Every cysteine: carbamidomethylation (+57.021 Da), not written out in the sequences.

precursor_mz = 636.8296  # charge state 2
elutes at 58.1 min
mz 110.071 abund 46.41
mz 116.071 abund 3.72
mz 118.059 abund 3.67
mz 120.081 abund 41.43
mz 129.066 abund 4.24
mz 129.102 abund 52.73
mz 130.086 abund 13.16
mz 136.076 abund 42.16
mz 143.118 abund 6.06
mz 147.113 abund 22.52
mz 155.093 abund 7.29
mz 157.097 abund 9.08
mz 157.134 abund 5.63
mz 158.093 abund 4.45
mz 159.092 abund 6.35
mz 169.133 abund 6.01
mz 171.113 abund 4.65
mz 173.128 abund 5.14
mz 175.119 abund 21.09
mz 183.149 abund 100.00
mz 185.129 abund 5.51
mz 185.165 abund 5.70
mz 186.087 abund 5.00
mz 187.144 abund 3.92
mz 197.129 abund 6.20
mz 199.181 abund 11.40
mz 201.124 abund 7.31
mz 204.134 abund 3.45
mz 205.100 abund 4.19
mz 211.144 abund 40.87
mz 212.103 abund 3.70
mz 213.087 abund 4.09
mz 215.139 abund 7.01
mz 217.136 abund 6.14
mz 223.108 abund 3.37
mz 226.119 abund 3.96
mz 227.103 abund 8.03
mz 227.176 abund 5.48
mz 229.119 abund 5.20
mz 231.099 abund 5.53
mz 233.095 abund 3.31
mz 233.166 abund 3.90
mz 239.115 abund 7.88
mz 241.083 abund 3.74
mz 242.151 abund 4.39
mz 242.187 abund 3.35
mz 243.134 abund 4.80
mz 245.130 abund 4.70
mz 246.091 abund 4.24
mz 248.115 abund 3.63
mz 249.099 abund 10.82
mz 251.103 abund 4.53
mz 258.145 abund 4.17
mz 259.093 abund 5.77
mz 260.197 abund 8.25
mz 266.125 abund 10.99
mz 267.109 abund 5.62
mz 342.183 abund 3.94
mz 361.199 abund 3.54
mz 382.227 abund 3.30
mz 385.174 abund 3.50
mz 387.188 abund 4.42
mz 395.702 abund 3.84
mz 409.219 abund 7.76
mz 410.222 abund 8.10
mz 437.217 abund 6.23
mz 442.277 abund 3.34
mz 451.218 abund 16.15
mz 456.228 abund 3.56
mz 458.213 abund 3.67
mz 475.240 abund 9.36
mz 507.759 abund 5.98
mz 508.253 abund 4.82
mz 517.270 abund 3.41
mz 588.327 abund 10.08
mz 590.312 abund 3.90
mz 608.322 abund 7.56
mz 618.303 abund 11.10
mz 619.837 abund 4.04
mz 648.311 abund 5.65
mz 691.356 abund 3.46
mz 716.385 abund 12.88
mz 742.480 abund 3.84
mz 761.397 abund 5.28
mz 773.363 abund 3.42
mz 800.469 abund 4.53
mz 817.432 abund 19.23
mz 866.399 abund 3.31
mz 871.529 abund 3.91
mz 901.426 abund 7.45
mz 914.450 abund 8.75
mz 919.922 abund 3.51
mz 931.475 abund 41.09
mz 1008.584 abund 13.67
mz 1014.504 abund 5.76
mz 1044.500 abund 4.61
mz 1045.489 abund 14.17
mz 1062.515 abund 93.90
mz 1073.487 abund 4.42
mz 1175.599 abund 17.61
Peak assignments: 175.119 y1 +R; 361.199 y2 +W; 475.240 y3 +N; 588.327 y4 +I; 716.385 y5 +Q; 817.432 y6 +T; 409.219 y6 2+; 931.475 y7 +N; 1062.515 y8 +M; 1175.599 y9 +I; 211.144 b2 +PI; 342.183 b3 +M; 456.228 b4 +N; 158.093 y1-NH3; 458.213 y3-NH3; 914.450 y7-NH3; 1044.500 y8-H2O; 1045.489 y8-NH3; 183.149 a2; 217.136 internal IM-CO; 242.151 internal QI; 245.130 internal IM; 246.091 internal MN; 159.092 immonium W
Ranking:
  PIMNTQINWR (prob. 99%)
Mods: none | Theoretical neutral mass: 1271.6445 Da | Error: +0.1 ppm | Intensity explained: 42% | Cleavages seen: 9 of 9 | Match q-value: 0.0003 | Residues the ladder does not order: none

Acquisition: Cleavage enzyme: trypsin. Recorded with HCD fragmentation (instrument: Orbitrap Exploris 480).